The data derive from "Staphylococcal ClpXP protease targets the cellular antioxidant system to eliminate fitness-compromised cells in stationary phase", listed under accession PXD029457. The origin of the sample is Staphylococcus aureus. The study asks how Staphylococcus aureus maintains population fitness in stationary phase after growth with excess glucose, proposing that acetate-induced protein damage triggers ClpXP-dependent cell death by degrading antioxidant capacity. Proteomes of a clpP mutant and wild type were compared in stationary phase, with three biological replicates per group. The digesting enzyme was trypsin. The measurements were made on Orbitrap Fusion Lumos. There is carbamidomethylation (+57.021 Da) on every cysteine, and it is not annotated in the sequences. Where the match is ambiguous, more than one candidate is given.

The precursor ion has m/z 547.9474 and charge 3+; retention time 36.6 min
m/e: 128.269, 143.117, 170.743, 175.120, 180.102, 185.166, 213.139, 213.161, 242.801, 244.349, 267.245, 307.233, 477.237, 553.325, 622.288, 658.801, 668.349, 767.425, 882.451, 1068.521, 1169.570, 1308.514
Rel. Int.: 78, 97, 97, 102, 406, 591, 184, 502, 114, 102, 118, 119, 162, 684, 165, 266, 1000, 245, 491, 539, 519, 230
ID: IVIM(+15.99)TDADVDGAHIR (secure, 99%)
Mods: oxidation on M4
Theoretical neutral mass: 1640.8192 Da
Error: +0.7 ppm
Matched intensity: 78%
Backbone bonds with an ion: 11 of 14
Order not fixed by the main ion series: I1-V2, G11-A12, H13-I14
Assignments: y1 = 175.120; y3²⁺ = 213.139; y5 = 553.325; y6 = 668.349; y7 = 767.425; y8 = 882.451; y9²⁺ = 477.237; y10 = 1068.521; y11 = 1169.570; y12²⁺ = 658.801; b2 = 213.161; a2 = 185.166